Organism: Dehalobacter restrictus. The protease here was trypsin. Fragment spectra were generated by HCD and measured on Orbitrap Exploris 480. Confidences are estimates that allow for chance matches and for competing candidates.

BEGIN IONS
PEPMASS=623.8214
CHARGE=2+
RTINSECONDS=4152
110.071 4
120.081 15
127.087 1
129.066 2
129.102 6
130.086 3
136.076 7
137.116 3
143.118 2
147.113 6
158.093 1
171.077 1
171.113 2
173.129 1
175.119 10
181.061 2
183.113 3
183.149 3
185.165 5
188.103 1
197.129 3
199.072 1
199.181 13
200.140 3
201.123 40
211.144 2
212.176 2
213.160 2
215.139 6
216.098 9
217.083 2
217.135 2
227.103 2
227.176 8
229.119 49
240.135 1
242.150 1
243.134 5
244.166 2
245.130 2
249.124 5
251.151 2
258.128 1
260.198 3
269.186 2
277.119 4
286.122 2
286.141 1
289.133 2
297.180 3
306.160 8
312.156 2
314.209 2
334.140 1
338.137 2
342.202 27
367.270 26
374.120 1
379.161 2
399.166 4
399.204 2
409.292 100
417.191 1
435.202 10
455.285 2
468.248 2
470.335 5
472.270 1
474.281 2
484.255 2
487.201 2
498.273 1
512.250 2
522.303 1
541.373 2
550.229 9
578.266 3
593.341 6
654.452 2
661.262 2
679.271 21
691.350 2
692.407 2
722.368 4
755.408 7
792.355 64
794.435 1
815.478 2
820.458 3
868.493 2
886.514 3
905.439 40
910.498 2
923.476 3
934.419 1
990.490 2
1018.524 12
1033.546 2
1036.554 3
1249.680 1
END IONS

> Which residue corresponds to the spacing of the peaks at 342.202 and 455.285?
Spacing 113.083 -> leucine or isoleucine (L/I), residue mass 113.084.

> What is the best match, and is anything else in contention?
DLLILEDEMR, high

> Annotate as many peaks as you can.
158.093 y1-NH3, 175.119 y1, 199.181 int(LL-CO), 201.123 a2, 215.139 int(LE-CO), 227.176 int(LL), 229.119 b2, 243.134 int(LE), 289.133 y2-NH3, 306.160 y2, 314.209 a3, 342.202 b3, 374.120 int(EDE), 417.191 y3-H2O, 435.202 y3, 455.285 b4, 487.201 int(LEDE), 550.229 y4, 661.262 y5-H2O, 679.271 y5, 792.355 y6, 794.435 b7-H2O, 905.439 y7, 923.476 b8-H2O, 1018.524 y8

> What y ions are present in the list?
y1, y2, y3, y4, y5, y6, y7 and y8.

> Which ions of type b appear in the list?
b2, b3 and b4.